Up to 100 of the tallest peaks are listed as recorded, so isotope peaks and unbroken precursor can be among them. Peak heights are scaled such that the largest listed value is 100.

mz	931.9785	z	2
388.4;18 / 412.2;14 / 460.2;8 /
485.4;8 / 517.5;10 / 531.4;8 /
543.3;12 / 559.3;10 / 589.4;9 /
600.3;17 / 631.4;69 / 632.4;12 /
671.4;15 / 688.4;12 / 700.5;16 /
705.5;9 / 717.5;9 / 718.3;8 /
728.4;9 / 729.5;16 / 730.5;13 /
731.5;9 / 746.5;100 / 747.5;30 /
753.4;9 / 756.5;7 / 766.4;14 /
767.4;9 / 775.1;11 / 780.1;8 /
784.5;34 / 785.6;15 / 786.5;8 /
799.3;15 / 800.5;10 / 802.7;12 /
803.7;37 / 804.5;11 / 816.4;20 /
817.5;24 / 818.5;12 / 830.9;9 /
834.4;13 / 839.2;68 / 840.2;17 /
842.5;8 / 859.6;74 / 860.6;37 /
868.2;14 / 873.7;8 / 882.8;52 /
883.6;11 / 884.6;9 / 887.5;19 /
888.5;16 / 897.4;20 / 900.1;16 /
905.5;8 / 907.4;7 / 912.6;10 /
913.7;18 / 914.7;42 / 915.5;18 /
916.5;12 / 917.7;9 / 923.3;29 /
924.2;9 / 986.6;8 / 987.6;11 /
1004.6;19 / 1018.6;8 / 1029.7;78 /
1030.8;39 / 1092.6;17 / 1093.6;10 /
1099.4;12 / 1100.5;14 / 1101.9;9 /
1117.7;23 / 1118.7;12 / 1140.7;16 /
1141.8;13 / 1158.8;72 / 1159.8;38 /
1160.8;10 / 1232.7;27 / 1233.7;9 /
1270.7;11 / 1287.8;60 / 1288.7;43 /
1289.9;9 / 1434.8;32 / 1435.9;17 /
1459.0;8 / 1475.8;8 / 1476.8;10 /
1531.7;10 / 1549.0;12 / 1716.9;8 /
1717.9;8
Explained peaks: 388.4 -> y3+ +KLK, 517.5 -> y4+ +E, 631.4 -> y5+ +N, 746.5 -> y6+ +D, 859.6 -> y7+ +I, 1029.7 -> y9+ +VA, 1158.8 -> y10+ +E, 1287.8 -> y11+ +E, 1434.8 -> y12+ +F, 1549.0 -> y13+ +N, 775.1 -> y13++, 803.7 -> y14++ +G, 839.2 -> y15++ +A, 882.8 -> y16++ +S, 705.5 -> b7+, 834.4 -> b8+ +E, 1004.6 -> b10+ +VA, 1117.7 -> b11+ +I, 1232.7 -> b12+ +D, 1475.8 -> b14+ +NE, 1716.9 -> b16+ +KL, 729.5 -> y6-NH3+, 842.5 -> y7-NH3+, 912.6 -> y8-H2O+, 412.2 -> b5-NH3+, 559.3 -> b6-NH3+, 688.4 -> b7-NH3+, 816.4 -> b8-H2O+, 817.5 -> b8-NH3+, 986.6 -> b10-H2O+, 987.6 -> b10-NH3+, 905.5 -> a9+, 923.3 -> p-H2O++, 632.4 -> y5+ 13C, 747.5 -> y6+ 13C, 818.5 -> b8-NH3+ 13C, 860.6 -> y7+ 13C, 1030.8 -> y9+ 13C, 1118.7 -> b11+ 13C, 1159.8 -> y10+ 13C, 1233.7 -> b12+ 13C, 1288.7 -> y11+ 13C, 1435.9 -> y12+ 13C, 1717.9 -> b16+ 13C
First choice: VSAGNFEEVAIDNEKLK - 99%
Molecular formula: C81H131N21O29 | Theoretical neutral mass: 1861.9422 Da | Mass error: +0.2 ppm | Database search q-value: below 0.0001 | From protein: Phage repressor (NWMN_1812, A0A0H3K9C9) | Residues: 85-101 | Taxon: Staphylococcus aureus

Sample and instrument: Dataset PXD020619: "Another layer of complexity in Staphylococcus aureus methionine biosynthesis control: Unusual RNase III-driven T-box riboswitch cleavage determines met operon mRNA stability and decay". Material from Staphylococcus aureus subsp. aureus str. Newman was analysed. Sample details: strain: Newman; material: cells; medium: chemically defined medium without methionine; treatment: methionine addition after methionine deprivation; dose: 10 mM methionine; time: 240 min after methionine addition; method: Orbitrap Elite, label-free. For digestion, trypsin was used. Acquired with CID fragmentation. MS2 resolution: low (0.5 m/z tolerance).